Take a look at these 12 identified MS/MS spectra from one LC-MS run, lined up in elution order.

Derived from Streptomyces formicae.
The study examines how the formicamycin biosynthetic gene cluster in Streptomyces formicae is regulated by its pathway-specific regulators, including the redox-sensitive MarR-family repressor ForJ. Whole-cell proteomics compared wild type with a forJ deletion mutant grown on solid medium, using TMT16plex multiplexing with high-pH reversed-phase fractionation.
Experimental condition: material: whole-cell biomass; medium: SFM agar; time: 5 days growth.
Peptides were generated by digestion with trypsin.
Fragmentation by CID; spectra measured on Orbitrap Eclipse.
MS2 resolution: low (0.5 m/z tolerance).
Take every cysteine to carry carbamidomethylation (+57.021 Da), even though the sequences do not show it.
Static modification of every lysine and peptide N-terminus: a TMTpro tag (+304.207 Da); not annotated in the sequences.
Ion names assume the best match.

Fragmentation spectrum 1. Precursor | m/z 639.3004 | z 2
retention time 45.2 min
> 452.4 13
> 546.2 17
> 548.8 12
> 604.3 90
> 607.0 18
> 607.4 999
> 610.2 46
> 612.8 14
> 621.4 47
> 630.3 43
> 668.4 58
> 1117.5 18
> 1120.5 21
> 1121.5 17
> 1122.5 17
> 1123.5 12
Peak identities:
| m/z | ion |
|---|---|
| 610.2 | y5 |
| 452.4 | b1 |
| 668.4 | b3 |
| 630.3 | precursor-H2O^2+ |
Best hit: FTDM(ox)CGAR (fairly confident, 90%)
Mods: oxidation on M4

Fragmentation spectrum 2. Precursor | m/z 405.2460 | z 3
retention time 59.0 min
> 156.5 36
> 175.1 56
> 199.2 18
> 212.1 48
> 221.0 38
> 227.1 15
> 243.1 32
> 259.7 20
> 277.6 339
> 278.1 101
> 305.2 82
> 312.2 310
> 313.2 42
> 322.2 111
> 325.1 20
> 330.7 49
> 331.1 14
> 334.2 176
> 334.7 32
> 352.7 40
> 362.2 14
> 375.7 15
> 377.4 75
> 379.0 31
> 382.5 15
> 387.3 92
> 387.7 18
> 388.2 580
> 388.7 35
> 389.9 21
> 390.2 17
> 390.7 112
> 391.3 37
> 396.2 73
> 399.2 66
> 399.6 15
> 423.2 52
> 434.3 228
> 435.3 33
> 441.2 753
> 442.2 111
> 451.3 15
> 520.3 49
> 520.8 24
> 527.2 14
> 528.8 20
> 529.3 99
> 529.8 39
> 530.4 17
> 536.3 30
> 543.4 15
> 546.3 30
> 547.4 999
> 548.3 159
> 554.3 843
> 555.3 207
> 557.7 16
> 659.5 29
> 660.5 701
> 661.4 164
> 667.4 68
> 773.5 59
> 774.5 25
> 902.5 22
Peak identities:
| m/z | ion |
|---|---|
| 175.1 | y1 |
| 312.2 | y2 |
| 441.2 | y3 |
| 554.3 | y4 |
| 277.6 | y4^2+ |
| 667.4 | y5 |
| 334.2 | y5^2+ |
| 390.7 | y6^2+ |
| 434.3 | b1 |
| 547.4 | b2 |
| 660.5 | b3 |
| 773.5 | b4 |
| 387.3 | b4^2+ |
| 902.5 | b5 |
| 520.3 | b6^2+ |
| 423.2 | y3-H2O |
| 536.3 | y4-H2O |
| 529.3 | b2-H2O |
| 435.3 | b1 13C |
| 442.2 | y3 13C |
| 548.3 | b2 13C |
| 555.3 | y4 13C |
| 661.4 | b3 13C |
| 774.5 | b4 13C |
Best hit: ELLLEHR (confident, 99%)
Mods: only the fixed ones

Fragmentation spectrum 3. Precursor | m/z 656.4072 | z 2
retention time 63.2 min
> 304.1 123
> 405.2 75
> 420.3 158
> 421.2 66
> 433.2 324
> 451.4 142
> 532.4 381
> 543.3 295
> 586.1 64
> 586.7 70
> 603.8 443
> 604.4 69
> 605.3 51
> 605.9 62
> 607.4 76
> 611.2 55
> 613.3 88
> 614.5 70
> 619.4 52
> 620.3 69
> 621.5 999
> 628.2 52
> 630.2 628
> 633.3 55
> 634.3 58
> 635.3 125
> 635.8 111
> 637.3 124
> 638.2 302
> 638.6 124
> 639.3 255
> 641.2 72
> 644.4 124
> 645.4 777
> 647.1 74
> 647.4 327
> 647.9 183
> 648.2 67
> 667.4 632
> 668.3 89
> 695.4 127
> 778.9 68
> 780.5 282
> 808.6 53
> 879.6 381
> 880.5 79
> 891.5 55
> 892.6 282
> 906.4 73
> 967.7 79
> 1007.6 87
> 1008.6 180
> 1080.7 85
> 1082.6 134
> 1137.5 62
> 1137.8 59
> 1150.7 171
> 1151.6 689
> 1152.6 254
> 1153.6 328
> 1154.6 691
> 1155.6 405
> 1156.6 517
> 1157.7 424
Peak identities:
| m/z | ion |
|---|---|
| 667.4 | y7 |
| 780.5 | y8 |
| 879.6 | y9 |
| 433.2 | b1 |
| 532.4 | b2 |
| 645.4 | b3 |
| 967.7 | b7 |
| 1080.7 | b8 |
| 1137.8 | b9 |
| 647.4 | precursor-H2O^2+ |
| 668.3 | y7 13C |
| 880.5 | y9 13C |
Best hit: QVLPPGALGR (confident, 99%)
Mods: only the fixed ones

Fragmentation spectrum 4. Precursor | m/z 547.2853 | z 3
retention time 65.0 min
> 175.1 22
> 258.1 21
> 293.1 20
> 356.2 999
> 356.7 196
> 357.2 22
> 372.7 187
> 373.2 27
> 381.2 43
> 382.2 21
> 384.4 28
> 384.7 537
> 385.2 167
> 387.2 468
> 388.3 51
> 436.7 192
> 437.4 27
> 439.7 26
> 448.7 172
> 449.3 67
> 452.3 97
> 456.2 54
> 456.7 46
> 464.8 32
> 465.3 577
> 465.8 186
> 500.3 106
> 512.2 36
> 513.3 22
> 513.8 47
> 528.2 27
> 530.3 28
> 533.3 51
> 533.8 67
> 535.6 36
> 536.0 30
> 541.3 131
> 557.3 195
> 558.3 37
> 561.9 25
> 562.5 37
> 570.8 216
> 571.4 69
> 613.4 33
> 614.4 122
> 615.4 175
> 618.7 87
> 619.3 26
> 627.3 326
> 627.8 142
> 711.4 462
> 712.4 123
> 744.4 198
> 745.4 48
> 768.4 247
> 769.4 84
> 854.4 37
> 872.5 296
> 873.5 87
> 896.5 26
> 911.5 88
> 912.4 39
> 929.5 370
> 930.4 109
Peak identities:
| m/z | ion |
|---|---|
| 175.1 | y1 |
| 387.2 | y3 |
| 500.3 | y4 |
| 557.3 | y5 |
| 614.4 | y6 |
| 711.4 | y7 |
| 356.2 | y7^2+ |
| 768.4 | y8 |
| 384.7 | y8^2+ |
| 896.5 | y9 |
| 448.7 | y9^2+ |
| 452.3 | b1 |
| 615.4 | b2 |
| 744.4 | b3 |
| 872.5 | b4 |
| 436.7 | b4^2+ |
| 929.5 | b5 |
| 465.3 | b5^2+ |
| 570.8 | b8^2+ |
| 627.3 | b9^2+ |
| 854.4 | b4-H2O |
| 911.5 | b5-H2O |
| 533.3 | b7-H2O^2+ |
| 541.3 | precursor-H2O^3+ |
| 388.3 | y3 13C |
| 558.3 | y5 13C |
| 712.4 | y7 13C |
| 745.4 | b3 13C |
| 769.4 | y8 13C |
| 873.5 | b4 13C |
| 930.4 | b5 13C |
Best hit: FYEQGPGGLPDR (confident, 99%)
Mods: only the fixed ones

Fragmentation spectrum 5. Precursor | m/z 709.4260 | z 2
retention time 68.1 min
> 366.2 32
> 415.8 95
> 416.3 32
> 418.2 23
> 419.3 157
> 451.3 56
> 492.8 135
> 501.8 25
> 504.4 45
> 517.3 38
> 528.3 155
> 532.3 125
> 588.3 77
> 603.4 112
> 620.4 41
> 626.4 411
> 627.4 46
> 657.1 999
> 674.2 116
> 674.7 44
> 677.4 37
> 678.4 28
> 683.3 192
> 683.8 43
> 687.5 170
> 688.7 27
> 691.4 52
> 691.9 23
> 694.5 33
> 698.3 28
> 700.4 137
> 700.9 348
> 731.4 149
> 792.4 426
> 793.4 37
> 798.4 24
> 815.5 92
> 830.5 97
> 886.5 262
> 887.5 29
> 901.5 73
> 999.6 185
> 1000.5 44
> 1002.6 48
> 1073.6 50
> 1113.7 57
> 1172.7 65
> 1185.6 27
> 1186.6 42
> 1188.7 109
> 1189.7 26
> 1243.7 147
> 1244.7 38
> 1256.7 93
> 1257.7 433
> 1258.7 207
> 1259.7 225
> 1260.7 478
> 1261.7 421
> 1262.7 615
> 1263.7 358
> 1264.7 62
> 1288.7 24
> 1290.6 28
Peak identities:
| m/z | ion |
|---|---|
| 416.3 | y4 |
| 517.3 | y5 |
| 588.3 | y6 |
| 687.5 | y7 |
| 815.5 | y8 |
| 886.5 | y9 |
| 999.6 | y10 |
| 419.3 | b1 |
| 532.3 | b2 |
| 603.4 | b3 |
| 731.4 | b4 |
| 830.5 | b5 |
| 901.5 | b6 |
| 1002.6 | b7 |
| 1073.6 | b8 |
| 1172.7 | b9 |
| 1243.7 | b10 |
| 798.4 | y8-NH3 |
| 504.4 | a2 |
| 700.4 | precursor-H2O^2+ |
| 887.5 | y9 13C |
| 1000.5 | y10 13C |
| 1244.7 | b10 13C |
Best hit: NIAQVATAVAR (confident, 99%)
Mods: only the fixed ones

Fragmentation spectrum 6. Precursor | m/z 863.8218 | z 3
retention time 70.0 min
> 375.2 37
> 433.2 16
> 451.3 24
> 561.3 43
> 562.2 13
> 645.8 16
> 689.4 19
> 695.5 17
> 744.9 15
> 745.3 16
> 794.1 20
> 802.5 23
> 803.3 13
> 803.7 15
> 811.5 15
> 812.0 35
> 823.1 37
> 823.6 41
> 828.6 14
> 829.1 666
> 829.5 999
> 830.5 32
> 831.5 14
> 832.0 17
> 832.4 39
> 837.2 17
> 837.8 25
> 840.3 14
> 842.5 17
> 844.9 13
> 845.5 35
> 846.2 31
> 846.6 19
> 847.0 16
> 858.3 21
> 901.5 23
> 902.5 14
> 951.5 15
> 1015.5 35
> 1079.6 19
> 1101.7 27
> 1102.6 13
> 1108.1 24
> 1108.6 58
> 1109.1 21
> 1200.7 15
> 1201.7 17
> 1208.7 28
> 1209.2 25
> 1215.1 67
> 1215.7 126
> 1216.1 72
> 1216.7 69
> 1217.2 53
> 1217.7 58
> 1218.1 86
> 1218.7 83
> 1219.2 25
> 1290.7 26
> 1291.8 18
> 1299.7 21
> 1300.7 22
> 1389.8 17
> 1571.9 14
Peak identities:
| m/z | ion |
|---|---|
| 375.2 | y3 |
| 858.3 | y8 |
| 1290.7 | y9 |
| 689.4 | b3 |
| 802.5 | b4 |
| 901.5 | b5 |
| 1101.7 | b7 |
| 1299.7 | b9 |
| 1108.6 | b15^2+ |
| 803.3 | b4 13C |
| 902.5 | b5 13C |
| 1102.6 | b7 13C |
| 1291.8 | y9 13C |
Best hit: QQQLVAEVVKPAEADAER (fairly confident, 90%)
Mods: only the fixed ones

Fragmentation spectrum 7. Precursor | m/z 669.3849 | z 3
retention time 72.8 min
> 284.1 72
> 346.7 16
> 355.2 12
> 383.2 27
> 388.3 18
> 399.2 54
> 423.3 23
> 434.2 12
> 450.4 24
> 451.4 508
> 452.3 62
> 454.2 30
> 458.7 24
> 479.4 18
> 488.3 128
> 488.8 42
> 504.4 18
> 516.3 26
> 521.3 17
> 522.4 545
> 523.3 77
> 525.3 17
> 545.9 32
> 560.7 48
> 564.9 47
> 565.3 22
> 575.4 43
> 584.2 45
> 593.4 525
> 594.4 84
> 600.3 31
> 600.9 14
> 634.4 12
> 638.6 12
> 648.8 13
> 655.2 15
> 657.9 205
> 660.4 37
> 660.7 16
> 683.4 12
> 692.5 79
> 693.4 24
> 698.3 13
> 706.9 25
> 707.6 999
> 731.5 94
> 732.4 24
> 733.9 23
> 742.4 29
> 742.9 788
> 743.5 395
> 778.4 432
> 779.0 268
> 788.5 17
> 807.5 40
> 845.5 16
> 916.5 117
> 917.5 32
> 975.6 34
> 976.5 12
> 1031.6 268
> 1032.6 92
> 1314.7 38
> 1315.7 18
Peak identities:
| m/z | ion |
|---|---|
| 451.4 | y1 |
| 522.4 | y2 |
| 593.4 | y3 |
| 692.5 | y4 |
| 807.5 | y5 |
| 975.6 | y7 |
| 488.3 | y7^2+ |
| 545.9 | y8^2+ |
| 660.4 | b3 |
| 731.5 | b4 |
| 788.5 | b5 |
| 845.5 | b6 |
| 916.5 | b7 |
| 458.7 | b7^2+ |
| 1031.6 | b8 |
| 516.3 | b8^2+ |
| 564.9 | b9^2+ |
| 600.3 | b10^2+ |
| 1314.7 | b11 |
| 657.9 | b11^2+ |
| 707.6 | b12^2+ |
| 742.9 | b13^2+ |
| 778.4 | b14^2+ |
| 575.4 | y3-H2O |
| 733.9 | b13-H2O^2+ |
| 452.3 | y1 13C |
| 523.3 | y2 13C |
| 594.4 | y3 13C |
| 693.4 | y4 13C |
| 732.4 | b4 13C |
| 917.5 | b7 13C |
| 976.5 | y7 13C |
| 1032.6 | b8 13C |
| 1315.7 | b11 13C |
Best hit: ELLAGGADPADVAAK (confident, 99%)
Mods: only the fixed ones

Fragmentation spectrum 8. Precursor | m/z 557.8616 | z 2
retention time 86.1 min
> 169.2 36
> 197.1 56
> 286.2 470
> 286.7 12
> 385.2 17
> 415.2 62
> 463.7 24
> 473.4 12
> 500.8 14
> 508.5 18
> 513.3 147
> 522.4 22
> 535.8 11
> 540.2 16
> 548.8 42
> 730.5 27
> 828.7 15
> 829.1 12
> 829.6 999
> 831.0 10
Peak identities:
| m/z | ion |
|---|---|
| 286.2 | y3 |
| 730.5 | b4 |
| 829.6 | b5 |
| 513.3 | b7^2+ |
| 548.8 | precursor-H2O^2+ |
Best hit: VVNIVPVA (fairly confident, 90%)
Mods: only the fixed ones

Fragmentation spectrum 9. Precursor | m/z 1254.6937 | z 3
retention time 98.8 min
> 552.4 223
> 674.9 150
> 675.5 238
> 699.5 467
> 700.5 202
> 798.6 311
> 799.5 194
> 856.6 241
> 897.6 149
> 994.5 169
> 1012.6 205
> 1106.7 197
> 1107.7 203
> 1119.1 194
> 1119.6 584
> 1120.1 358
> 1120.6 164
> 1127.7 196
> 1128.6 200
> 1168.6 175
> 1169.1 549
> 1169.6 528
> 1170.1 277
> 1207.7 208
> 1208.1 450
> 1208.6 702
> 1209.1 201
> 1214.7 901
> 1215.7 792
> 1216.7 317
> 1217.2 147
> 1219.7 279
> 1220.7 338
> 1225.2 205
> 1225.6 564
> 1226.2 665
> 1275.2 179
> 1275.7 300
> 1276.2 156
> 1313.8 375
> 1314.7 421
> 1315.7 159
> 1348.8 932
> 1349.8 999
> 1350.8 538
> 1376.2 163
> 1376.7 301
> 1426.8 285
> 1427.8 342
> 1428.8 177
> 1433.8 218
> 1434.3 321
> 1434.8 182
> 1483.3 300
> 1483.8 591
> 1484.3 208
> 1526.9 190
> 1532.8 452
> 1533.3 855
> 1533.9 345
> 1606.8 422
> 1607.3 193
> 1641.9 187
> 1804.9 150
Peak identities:
| m/z | ion |
|---|---|
| 552.4 | y2 |
| 699.5 | y3 |
| 798.6 | y4 |
| 897.6 | y5 |
| 1012.6 | y6 |
| 1127.7 | y7 |
| 1214.7 | y8 |
| 1313.8 | y9 |
| 1426.8 | y10 |
| 1208.1 | y19^2+ |
| 856.6 | b5 |
| 1106.7 | b7 |
| 1219.7 | b8 |
| 1348.8 | b9 |
| 674.9 | b9^2+ |
| 1119.1 | b17^2+ |
| 1169.1 | b18^2+ |
| 1225.6 | b19^2+ |
| 1275.2 | b20^2+ |
| 1483.3 | b24^2+ |
| 1532.8 | b25^2+ |
| 994.5 | y6-H2O |
| 1427.8 | b10-H2O |
| 1376.2 | b22^2+ or y22-H2O^2+ |
| 700.5 | y3 13C |
| 799.5 | y4 13C |
| 1215.7 | y8 13C |
| 1428.8 | b10-H2O 13C |
Best hit: NLPQVHILEPGQLNTYDVLVSDDVVFTK (confident, 99%)
Mods: only the fixed ones

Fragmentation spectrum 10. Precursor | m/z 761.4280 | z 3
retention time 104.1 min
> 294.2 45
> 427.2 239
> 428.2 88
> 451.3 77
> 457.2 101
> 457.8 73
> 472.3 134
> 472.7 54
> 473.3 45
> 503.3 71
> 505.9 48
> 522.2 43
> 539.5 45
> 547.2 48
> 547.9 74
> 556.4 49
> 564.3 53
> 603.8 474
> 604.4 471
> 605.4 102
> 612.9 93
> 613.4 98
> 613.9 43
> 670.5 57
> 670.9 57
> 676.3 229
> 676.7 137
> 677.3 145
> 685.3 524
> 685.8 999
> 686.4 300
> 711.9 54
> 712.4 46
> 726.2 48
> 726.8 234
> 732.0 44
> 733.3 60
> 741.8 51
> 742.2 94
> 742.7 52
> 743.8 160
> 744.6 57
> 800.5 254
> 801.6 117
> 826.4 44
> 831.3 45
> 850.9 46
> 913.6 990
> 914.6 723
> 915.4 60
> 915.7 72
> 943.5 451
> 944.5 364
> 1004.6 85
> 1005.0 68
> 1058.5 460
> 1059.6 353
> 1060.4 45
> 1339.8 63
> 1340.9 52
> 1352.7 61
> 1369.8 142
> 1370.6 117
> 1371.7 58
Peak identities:
| m/z | ion |
|---|---|
| 503.3 | y5 |
| 943.5 | y9 |
| 472.3 | y9^2+ |
| 1058.5 | y10 |
| 1369.8 | y13 |
| 685.8 | y13^2+ |
| 742.2 | y14^2+ |
| 604.4 | b2 |
| 800.5 | b4 |
| 913.6 | b5 |
| 612.9 | b8^2+ |
| 1339.8 | b9 |
| 670.5 | b9^2+ |
| 1352.7 | y13-NH3 |
| 676.3 | y13-H2O^2+ |
| 605.4 | b2 13C |
| 801.6 | b4 13C |
| 914.6 | b5 13C |
| 1059.6 | y10 13C |
| 1340.9 | b9 13C |
| 1370.6 | y13 13C |
Best hit: WLPVLPTLDPDVEGAVTR (fairly confident, 90%)
Mods: only the fixed ones

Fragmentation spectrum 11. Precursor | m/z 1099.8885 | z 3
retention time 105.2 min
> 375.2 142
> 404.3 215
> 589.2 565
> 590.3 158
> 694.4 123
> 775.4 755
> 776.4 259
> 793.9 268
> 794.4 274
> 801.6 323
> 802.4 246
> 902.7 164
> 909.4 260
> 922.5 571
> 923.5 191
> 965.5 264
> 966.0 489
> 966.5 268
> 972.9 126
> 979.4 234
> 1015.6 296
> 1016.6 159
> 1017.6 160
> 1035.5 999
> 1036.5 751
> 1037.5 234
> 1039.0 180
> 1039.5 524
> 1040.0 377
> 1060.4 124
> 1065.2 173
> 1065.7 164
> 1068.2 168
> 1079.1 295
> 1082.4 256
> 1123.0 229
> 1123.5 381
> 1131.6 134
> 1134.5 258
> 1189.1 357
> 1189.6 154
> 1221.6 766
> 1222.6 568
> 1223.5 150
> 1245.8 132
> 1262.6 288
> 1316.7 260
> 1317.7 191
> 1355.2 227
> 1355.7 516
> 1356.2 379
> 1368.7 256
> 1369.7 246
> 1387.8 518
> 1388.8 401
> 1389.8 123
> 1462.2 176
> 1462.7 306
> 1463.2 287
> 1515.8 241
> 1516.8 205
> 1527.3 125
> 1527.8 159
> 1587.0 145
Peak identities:
| m/z | ion |
|---|---|
| 375.2 | y3 |
| 589.2 | y5 |
| 775.4 | y7 |
| 922.5 | y8 |
| 1035.5 | y9 |
| 1134.5 | y10 |
| 1221.6 | y11 |
| 1368.7 | y12 |
| 404.3 | b1 |
| 801.6 | b5 |
| 902.7 | b6 |
| 1015.6 | b7 |
| 1245.8 | b9 |
| 1316.7 | b10 |
| 1387.8 | b11 |
| 694.4 | b11^2+ |
| 1515.8 | b12 |
| 1587.0 | b13 |
| 966.0 | b16^2+ |
| 1039.5 | b17^2+ |
| 1189.1 | b20^2+ |
| 1355.2 | b23^2+ |
| 1462.7 | b25^2+ |
| 1189.6 | y22-H2O^2+ |
| 590.3 | y5 13C |
| 776.4 | y7 13C |
| 923.5 | y8 13C |
| 1016.6 | b7 13C |
| 1036.5 | y9 13C |
| 1222.6 | y11 13C |
| 1317.7 | b10 13C |
| 1369.7 | y12 13C |
| 1388.8 | b11 13C |
| 1516.8 | b12 13C |
Best hit: VLGQVTLDDAAQADDLFSVLM(ox)GEDVEAR (confident, 99%)
Mods: oxidation on M21

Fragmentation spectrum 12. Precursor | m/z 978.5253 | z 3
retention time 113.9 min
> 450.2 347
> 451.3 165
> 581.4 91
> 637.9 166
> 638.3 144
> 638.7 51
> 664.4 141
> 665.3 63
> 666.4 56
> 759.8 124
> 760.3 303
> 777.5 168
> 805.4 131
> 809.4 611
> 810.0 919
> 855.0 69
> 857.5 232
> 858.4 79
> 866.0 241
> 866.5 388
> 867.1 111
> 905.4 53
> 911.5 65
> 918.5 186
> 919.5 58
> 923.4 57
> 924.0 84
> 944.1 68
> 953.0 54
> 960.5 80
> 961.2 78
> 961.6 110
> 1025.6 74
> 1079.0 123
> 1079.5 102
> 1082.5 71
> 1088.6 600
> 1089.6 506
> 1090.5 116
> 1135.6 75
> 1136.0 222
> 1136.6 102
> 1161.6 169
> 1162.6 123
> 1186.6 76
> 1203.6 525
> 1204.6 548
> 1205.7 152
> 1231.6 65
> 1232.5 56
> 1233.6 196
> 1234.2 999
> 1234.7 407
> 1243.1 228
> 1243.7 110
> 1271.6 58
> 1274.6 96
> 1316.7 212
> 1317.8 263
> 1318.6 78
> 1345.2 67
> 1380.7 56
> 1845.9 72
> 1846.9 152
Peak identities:
| m/z | ion |
|---|---|
| 450.2 | y4 |
| 664.4 | y6 |
| 777.5 | y7 |
| 1088.6 | y10 |
| 1203.6 | y11 |
| 1316.7 | y12 |
| 805.4 | b6 |
| 918.5 | b7 |
| 1161.6 | b9 |
| 581.4 | b9^2+ |
| 1274.6 | b10 |
| 637.9 | b10^2+ |
| 760.3 | b12^2+ |
| 809.4 | b13^2+ |
| 866.0 | b14^2+ |
| 1845.9 | b15 |
| 923.4 | b15^2+ |
| 1079.0 | b18^2+ |
| 1136.0 | b19^2+ |
| 1345.2 | b23^2+ |
| 1233.6 | b21-H2O^2+ |
| 665.3 | y6 13C |
| 919.5 | b7 13C |
| 1089.6 | y10 13C |
| 1162.6 | b9 13C |
Best hit: GAATAELGWIDEVLDPDVLTIGFAR (fairly confident, 90%)
Mods: only the fixed ones